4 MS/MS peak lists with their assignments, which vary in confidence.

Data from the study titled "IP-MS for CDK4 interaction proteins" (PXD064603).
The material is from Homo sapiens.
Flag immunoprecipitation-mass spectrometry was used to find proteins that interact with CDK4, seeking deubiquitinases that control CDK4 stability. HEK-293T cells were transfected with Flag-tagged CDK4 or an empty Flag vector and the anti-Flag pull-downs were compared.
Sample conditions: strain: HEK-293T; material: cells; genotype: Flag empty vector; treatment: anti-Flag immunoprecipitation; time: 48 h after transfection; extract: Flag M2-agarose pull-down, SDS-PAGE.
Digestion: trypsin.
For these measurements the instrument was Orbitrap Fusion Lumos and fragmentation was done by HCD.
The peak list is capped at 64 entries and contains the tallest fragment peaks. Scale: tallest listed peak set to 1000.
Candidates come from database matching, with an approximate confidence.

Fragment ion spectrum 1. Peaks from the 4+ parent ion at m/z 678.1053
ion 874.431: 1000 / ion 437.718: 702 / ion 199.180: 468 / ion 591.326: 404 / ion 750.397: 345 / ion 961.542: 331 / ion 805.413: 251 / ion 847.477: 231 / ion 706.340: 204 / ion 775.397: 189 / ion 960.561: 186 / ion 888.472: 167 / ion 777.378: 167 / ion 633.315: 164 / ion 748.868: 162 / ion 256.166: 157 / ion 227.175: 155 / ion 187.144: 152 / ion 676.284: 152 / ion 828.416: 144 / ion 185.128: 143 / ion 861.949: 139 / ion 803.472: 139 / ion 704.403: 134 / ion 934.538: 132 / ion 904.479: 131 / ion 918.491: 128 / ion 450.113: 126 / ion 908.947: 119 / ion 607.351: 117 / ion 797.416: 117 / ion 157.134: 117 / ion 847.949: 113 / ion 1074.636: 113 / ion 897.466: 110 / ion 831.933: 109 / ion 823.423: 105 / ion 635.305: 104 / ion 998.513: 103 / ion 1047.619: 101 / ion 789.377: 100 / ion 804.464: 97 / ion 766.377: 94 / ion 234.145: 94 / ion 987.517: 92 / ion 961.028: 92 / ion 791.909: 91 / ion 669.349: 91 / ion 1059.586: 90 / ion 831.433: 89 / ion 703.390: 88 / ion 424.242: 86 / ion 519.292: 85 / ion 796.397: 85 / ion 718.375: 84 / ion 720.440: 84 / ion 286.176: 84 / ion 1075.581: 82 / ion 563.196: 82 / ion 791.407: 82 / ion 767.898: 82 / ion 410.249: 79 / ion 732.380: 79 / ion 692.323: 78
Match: LIC[Propionamide]C[Carbamidomethyl]DILDVLDKHLIPAANTGESK - 0.40
Assigned peaks:
* 874.431 = y9
* 437.718 = y9 2+
* 199.180 = a2
* 805.413 = b13 2+
* 706.340 = y7
* 777.378 = y8
* 227.175 = b2
* 676.284 = b5
* 828.416 = y22 3+
* 861.949 = b14 2+
* 904.479 = y17 2+
* 918.491 = b15 2+
* 450.113 = C[Propionamide]C[Carbamidomethyl]D internal
* 635.305 = y6
* 234.145 = y2
* 987.517 = y10
* 961.028 = y18 2+
* 796.397 = b13-H2O 2+
* 563.196 = IC[Propionamide]C[Carbamidomethyl]D internal
* 732.380 = y14-NH3 2+

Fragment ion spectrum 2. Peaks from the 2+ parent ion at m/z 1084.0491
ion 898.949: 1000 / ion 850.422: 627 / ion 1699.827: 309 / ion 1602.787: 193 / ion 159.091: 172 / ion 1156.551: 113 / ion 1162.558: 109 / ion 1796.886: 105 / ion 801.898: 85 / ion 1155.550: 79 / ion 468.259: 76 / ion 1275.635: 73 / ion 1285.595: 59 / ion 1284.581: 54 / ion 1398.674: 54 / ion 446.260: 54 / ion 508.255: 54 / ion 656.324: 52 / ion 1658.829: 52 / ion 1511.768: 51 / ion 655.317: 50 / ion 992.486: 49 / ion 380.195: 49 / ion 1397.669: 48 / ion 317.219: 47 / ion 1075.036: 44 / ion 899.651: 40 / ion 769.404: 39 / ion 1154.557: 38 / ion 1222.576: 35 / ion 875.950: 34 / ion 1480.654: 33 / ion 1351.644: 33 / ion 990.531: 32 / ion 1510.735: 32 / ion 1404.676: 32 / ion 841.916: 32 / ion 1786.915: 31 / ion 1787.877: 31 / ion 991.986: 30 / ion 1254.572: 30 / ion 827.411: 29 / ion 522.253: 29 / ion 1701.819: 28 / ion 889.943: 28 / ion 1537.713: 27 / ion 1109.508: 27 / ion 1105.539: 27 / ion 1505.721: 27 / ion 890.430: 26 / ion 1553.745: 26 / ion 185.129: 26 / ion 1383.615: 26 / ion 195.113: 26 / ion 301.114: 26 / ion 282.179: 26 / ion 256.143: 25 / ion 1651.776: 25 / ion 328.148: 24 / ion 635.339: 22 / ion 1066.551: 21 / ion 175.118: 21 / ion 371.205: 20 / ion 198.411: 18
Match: IAWPPPTELGSSGS[Formyl]ALEEGIK - 0.30; or IAWPPPTELGS[Formyl]SGSALEEGIK - 0.30; or IAWPPPTELGSS[Formyl]GSALEEGIK - 0.30
Assigned peaks (first sequence):
* 898.949 = y18 2+
* 850.422 = y17 2+
* 1699.827 = y17
* 1602.787 = y16
* 159.091 = immonium W
* 1162.558 = y12
* 1796.886 = y18
* 801.898 = y16 2+
* 468.259 = b4
* 1275.635 = y13
* 446.260 = y4
* 992.486 = y19 2+ isotope
* 317.219 = y3
* 1075.036 = parent-H2O 2+
* 1404.676 = y14
* 841.916 = y17-NH3 2+
* 991.986 = y19 2+
* 522.253 = PPPTE internal
* 889.943 = y18-H2O 2+
* 1105.539 = y11
* 1505.721 = y15
* 890.430 = y18-NH3 2+
* 185.129 = b2
* 195.113 = PP internal
* 328.148 = PTE internal
* 635.339 = PPPTEL internal
* 371.205 = b3

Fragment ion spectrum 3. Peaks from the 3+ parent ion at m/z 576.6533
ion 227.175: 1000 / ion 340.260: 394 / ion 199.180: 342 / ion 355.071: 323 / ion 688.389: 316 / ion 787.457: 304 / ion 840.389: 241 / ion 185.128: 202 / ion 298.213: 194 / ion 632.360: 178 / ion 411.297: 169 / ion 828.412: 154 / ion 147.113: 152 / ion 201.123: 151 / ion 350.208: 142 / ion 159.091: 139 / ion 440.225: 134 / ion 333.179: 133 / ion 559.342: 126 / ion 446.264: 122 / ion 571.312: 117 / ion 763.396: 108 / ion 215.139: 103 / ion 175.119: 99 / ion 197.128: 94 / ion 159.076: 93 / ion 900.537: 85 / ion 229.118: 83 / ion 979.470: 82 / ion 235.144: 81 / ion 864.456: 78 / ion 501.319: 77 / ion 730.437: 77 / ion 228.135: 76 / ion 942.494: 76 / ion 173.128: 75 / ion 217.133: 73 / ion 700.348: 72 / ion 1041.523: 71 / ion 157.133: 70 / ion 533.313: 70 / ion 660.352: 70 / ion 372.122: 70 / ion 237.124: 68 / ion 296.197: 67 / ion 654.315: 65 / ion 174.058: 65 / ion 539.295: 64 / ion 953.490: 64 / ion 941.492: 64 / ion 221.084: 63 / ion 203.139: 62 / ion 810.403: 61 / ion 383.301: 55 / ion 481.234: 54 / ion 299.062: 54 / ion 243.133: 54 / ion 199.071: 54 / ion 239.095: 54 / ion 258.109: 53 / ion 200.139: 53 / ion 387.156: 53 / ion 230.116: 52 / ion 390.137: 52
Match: LTVQEEQIVELIE[Carbamidomethyl]K - 0.90
Modified residues: carbamidomethylation on E13; Share of listed intensity explained: 25%; Backbone bonds with an ion: 10 of 13
Assigned peaks:
* 688.389 = y5
* 787.457 = y6
* 828.412 = b7
* 147.113 = y1
* 333.179 = y2
* 559.342 = y4
* 446.264 = y3
* 571.312 = b5
* 215.139 = b2
* 197.128 = b2-H2O
* 900.537 = y7
* 942.494 = b8 isotope
* 700.348 = b6
* 296.197 = b3-H2O
* 941.492 = b8
* 810.403 = b7-H2O

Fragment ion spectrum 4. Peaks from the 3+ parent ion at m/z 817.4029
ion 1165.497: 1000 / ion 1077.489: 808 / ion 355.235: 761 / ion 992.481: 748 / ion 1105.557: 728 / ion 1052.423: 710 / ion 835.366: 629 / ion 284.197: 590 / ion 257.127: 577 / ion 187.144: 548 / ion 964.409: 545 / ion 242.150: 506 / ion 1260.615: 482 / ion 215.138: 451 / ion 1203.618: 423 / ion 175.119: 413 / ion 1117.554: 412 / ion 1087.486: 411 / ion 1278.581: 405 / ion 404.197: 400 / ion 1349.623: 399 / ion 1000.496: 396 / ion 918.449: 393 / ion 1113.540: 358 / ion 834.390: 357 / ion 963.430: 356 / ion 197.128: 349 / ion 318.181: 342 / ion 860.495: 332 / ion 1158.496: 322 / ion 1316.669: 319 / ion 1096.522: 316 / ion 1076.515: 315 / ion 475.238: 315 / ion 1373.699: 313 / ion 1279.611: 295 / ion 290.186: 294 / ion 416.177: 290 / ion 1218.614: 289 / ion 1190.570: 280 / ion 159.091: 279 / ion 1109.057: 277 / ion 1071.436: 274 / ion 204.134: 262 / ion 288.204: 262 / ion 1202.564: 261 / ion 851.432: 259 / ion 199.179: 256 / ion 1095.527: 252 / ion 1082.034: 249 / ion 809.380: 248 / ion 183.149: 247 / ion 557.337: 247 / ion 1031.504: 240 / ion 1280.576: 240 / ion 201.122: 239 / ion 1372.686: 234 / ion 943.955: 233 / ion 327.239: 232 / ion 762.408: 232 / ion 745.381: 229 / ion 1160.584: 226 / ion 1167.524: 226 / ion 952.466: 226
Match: LQQLFNHTMFILEQ[Ammonia-loss]EEYQR - 0.20; or LQQLFNHTMFILEQEEYQ[Ammonia-loss]R - 0.20
Assigned peaks (first sequence):
* 1077.489 = y8
* 835.366 = y6
* 964.409 = y7
* 242.150 = b2
* 1260.615 = b10
* 175.119 = y1
* 1113.540 = b9
* 1096.522 = b9-NH3
* 1373.699 = b11
* 1190.570 = y9
* 1095.527 = b9-H2O